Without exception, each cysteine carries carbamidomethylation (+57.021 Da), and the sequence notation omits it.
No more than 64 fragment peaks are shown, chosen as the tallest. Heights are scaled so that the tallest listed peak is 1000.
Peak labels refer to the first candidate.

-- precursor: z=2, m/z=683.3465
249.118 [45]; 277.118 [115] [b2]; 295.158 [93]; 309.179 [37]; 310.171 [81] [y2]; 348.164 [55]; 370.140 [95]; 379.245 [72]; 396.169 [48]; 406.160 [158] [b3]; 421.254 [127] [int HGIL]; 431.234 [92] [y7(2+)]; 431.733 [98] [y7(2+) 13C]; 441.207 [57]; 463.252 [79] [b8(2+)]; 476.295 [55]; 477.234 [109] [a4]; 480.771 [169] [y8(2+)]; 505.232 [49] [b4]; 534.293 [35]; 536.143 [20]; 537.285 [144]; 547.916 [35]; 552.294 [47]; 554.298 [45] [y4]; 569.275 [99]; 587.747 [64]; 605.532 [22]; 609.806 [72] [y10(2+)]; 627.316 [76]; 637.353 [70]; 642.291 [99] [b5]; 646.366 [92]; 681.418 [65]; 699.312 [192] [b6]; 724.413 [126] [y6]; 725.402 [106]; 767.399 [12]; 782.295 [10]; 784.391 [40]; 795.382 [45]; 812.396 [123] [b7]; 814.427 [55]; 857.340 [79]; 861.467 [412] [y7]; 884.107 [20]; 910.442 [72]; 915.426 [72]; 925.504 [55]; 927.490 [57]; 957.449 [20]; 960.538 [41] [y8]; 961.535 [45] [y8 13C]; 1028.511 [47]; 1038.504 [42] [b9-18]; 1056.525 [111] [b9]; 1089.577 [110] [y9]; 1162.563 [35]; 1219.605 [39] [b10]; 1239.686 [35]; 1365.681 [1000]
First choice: FEEVHGILMYK
Reliability: secure, 99%
Competing matches: none
Mods: none; Chemical formula: C64H96N14O17S; Monoisotopic mass: 1364.6799 Da; Mass error: -1.0 ppm; Explained intensity: 45%; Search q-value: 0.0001; Precursor neutral mass: 1364.678 Da

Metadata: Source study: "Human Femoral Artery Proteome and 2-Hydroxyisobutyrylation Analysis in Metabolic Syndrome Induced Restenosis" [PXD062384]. Sample organism: Homo sapiens. The peptides result from digestion with trypsin. MS used: timsTOF Pro. Processing: isotope clusters collapsed and converted to charge 1; other peaks left as measured.